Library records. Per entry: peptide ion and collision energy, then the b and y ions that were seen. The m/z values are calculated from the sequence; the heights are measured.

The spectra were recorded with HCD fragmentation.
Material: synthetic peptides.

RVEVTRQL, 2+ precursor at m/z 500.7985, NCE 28
<pre>
Peak: 132.102 / 120 y1;
Peak: 260.160 / 120 y2;
Peak: 371.222 / 999 b6^2;
Peak: 385.219 / 390 b3;
Peak: 435.251 / 440 b7^2;
Peak: 484.288 / 320 b4;
Peak: 517.309 / 60 y4;
Peak: 585.336 / 250 b5;
Peak: 616.378 / 360 y5;
Peak: 741.437 / 150 b6;
Peak: 745.420 / 290 y6;
Peak: 844.489 / 410 y7
</pre>

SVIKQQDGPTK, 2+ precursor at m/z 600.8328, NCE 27
<pre>
Peak: 147.113 / 266 y1;
Peak: 187.108 / 400 b2;
Peak: 300.192 / 133 b3;
Peak: 402.235 / 733 y4;
Peak: 451.241 / 400 y8^2;
Peak: 507.783 / 999 y9^2;
Peak: 517.262 / 67 y5;
Peak: 556.345 / 67 b5;
Peak: 645.320 / 200 y6;
Peak: 773.379 / 466 y7;
Peak: 799.431 / 400 b7;
Peak: 901.474 / 533 y8;
Peak: 1014.558 / 333 y9
</pre>

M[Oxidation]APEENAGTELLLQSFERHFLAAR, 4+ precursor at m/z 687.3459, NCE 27
<pre>
Peak: 175.119 / 30 y1;
Peak: 219.080 / 390 b2;
Peak: 316.133 / 20 b3;
Peak: 430.277 / 30 y4;
Peak: 435.756 / 20 y7^2;
Peak: 492.269 / 50 y12^3;
Peak: 567.658 / 30 y14^3;
Peak: 573.812 / 30 y9^2;
Peak: 610.672 / 30 y15^3;
Peak: 617.328 / 70 y10^2;
Peak: 644.355 / 20 y16^3;
Peak: 663.362 / 50 y17^3;
Peak: 681.357 / 280 y11^2;
Peak: 737.899 / 270 y12^2;
Peak: 768.069 / 40 y20^3;
Peak: 794.441 / 180 y13^2;
Peak: 843.435 / 999 y22^3;
Peak: 850.983 / 110 y14^2;
Peak: 867.114 / 40 y23^3;
Peak: 915.505 / 130 y15^2;
Peak: 966.029 / 60 y16^2;
Peak: 994.539 / 140 y17^2;
Peak: 1030.058 / 50 y18^2;
Peak: 1046.410 / 30 b10;
Peak: 1087.079 / 60 y19^2;
Peak: 1151.601 / 80 y20^2;
Peak: 1216.122 / 30 y21^2
</pre>

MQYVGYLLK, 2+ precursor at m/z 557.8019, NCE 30
<pre>
Peak: 147.113 / 80 y1;
Peak: 260.106 / 579 b2;
Peak: 260.197 / 110 y2;
Peak: 346.721 / 10 y6^2;
Peak: 373.281 / 100 y3;
Peak: 423.170 / 120 b3;
Peak: 536.344 / 30 y4;
Peak: 593.366 / 340 y5;
Peak: 692.434 / 290 y6;
Peak: 855.497 / 999 y7;
Peak: 983.556 / 130 y8
</pre>

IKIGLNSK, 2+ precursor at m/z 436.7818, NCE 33
<pre>
Peak: 147.113 / 140 y1;
Peak: 234.145 / 80 y2;
Peak: 242.186 / 160 b2;
Peak: 348.188 / 140 y3;
Peak: 355.270 / 60 b3;
Peak: 380.240 / 240 y7^2;
Peak: 412.292 / 20 b4;
Peak: 461.272 / 50 y4;
Peak: 518.293 / 480 y5;
Peak: 631.377 / 999 y6;
Peak: 759.472 / 230 y7
</pre>

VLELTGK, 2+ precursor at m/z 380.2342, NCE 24
<pre>
Peak: 147.113 / 20 y1;
Peak: 204.134 / 100 y2;
Peak: 213.160 / 280 b2;
Peak: 305.182 / 170 y3;
Peak: 330.700 / 40 y6^2;
Peak: 342.202 / 30 b3;
Peak: 418.266 / 170 y4;
Peak: 547.309 / 999 y5;
Peak: 660.393 / 569 y6
</pre>

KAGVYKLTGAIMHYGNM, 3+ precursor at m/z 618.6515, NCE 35
<pre>
Peak: 150.058 / 932 y1;
Peak: 200.139 / 400 b2;
Peak: 257.161 / 67 b3;
Peak: 264.101 / 466 y2;
Peak: 321.123 / 200 y3;
Peak: 356.229 / 466 b4;
Peak: 380.739 / 200 b7^2;
Peak: 431.263 / 200 b8^2;
Peak: 484.186 / 333 y4;
Peak: 495.293 / 133 b10^2;
Peak: 519.293 / 799 b5;
Peak: 551.835 / 200 b11^2;
Peak: 617.355 / 133 b12^2;
Peak: 621.245 / 999 y5;
Peak: 647.388 / 799 b6;
Peak: 668.331 / 133 y12^2;
Peak: 685.884 / 466 b13^2;
Peak: 749.863 / 67 y13^2;
Peak: 752.285 / 533 y6;
Peak: 760.472 / 200 b7;
Peak: 767.416 / 67 b14^2;
Peak: 795.927 / 67 b15^2;
Peak: 827.908 / 133 y15^2;
Peak: 852.948 / 133 b16^2;
Peak: 863.426 / 266 y16^2;
Peak: 865.370 / 266 y7;
Peak: 936.407 / 200 y8;
Peak: 989.578 / 133 b10;
Peak: 993.428 / 533 y9;
Peak: 1094.476 / 599 y10;
Peak: 1102.662 / 67 b11;
Peak: 1207.560 / 200 y11;
Peak: 1233.702 / 133 b12
</pre>

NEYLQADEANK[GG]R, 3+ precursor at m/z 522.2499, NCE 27
<pre>
Peak: 175.119 / 140 y1;
Peak: 244.093 / 679 b2;
Peak: 266.154 / 60 y3^2;
Peak: 301.672 / 110 y4^2;
Peak: 366.193 / 50 y5^2;
Peak: 407.156 / 529 b3;
Peak: 417.257 / 170 y2;
Peak: 423.707 / 120 y6^2;
Peak: 459.225 / 330 y7^2;
Peak: 520.240 / 230 b4;
Peak: 523.255 / 370 y8^2;
Peak: 531.300 / 729 y3;
Peak: 579.797 / 589 y9^2;
Peak: 602.337 / 829 y4;
Peak: 648.299 / 120 b5;
Peak: 661.328 / 410 y10^2;
Peak: 719.336 / 40 b6;
Peak: 725.850 / 120 y11^2;
Peak: 731.379 / 559 y5;
Peak: 834.363 / 60 b7;
Peak: 846.406 / 629 y6;
Peak: 917.444 / 999 y7;
Peak: 963.405 / 20 b8;
Peak: 1045.502 / 310 y8
</pre>

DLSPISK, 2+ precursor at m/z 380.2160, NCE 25
<pre>
Peak: 147.113 / 32 y1;
Peak: 222.644 / 63 y4^2;
Peak: 229.118 / 380 b2;
Peak: 234.145 / 285 y2;
Peak: 266.160 / 32 y5^2;
Peak: 316.150 / 63 b3;
Peak: 347.229 / 63 y3;
Peak: 444.282 / 396 y4;
Peak: 531.314 / 999 y5
</pre>

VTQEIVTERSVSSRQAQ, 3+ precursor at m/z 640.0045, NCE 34
<pre>
Peak: 147.076 / 100 y1;
Peak: 201.123 / 200 b2;
Peak: 218.114 / 40 y2;
Peak: 329.182 / 20 b3;
Peak: 346.172 / 10 y3;
Peak: 458.225 / 80 b4;
Peak: 502.273 / 20 y4;
Peak: 509.773 / 140 y9^2;
Peak: 571.309 / 20 b5;
Peak: 574.294 / 90 y10^2;
Peak: 589.305 / 30 y5;
Peak: 624.818 / 500 y11^2;
Peak: 665.354 / 40 b12^2;
Peak: 674.352 / 779 y12^2;
Peak: 676.337 / 140 y6;
Peak: 708.870 / 30 b13^2;
Peak: 730.894 / 749 y13^2;
Peak: 775.406 / 40 y7;
Peak: 786.921 / 140 b14^2;
Peak: 795.416 / 999 y14^2;
Peak: 850.950 / 310 b15^2;
Peak: 859.445 / 829 y15^2;
Peak: 862.438 / 90 y8;
Peak: 886.469 / 10 b16^2;
Peak: 909.969 / 420 y16^2
</pre>

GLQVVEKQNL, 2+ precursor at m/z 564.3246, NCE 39
<pre>
Peak: 132.102 / 140 y1;
Peak: 171.113 / 599 b2;
Peak: 246.145 / 100 y2;
Peak: 299.171 / 999 b3;
Peak: 374.203 / 130 y3;
Peak: 398.240 / 260 b4;
Peak: 497.308 / 60 b5;
Peak: 502.298 / 410 y4;
Peak: 626.351 / 20 b6;
Peak: 631.341 / 190 y5;
Peak: 730.409 / 190 y6;
Peak: 829.478 / 60 y7;
Peak: 882.504 / 50 b8
</pre>

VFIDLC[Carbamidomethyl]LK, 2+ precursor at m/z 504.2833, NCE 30
<pre>
Peak: 147.113 / 20 y1;
Peak: 247.144 / 320 b2;
Peak: 260.197 / 40 y2;
Peak: 420.228 / 120 y3;
Peak: 454.749 / 20 y7^2;
Peak: 533.312 / 220 y4;
Peak: 648.339 / 460 y5;
Peak: 761.423 / 999 y6;
Peak: 908.491 / 320 y7
</pre>

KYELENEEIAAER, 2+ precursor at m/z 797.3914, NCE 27
<pre>
Peak: 175.119 / 408 y1;
Peak: 292.166 / 507 b2;
Peak: 304.162 / 141 y2;
Peak: 375.199 / 380 y3;
Peak: 421.208 / 521 b3;
Peak: 446.236 / 619 y4;
Peak: 534.292 / 366 b4;
Peak: 559.320 / 422 y5;
Peak: 587.291 / 42 y10^2;
Peak: 663.335 / 422 b5;
Peak: 688.362 / 493 y6;
Peak: 733.344 / 310 y12^2;
Peak: 777.378 / 113 b6;
Peak: 817.405 / 422 y7;
Peak: 906.420 / 183 b7;
Peak: 931.448 / 999 y8;
Peak: 1035.463 / 183 b8;
Peak: 1060.491 / 914 y9;
Peak: 1148.547 / 169 b9;
Peak: 1173.575 / 858 y10;
Peak: 1219.584 / 113 b10;
Peak: 1290.621 / 84 b11;
Peak: 1302.617 / 971 y11;
Peak: 1419.664 / 99 b12;
Peak: 1465.681 / 717 y12
</pre>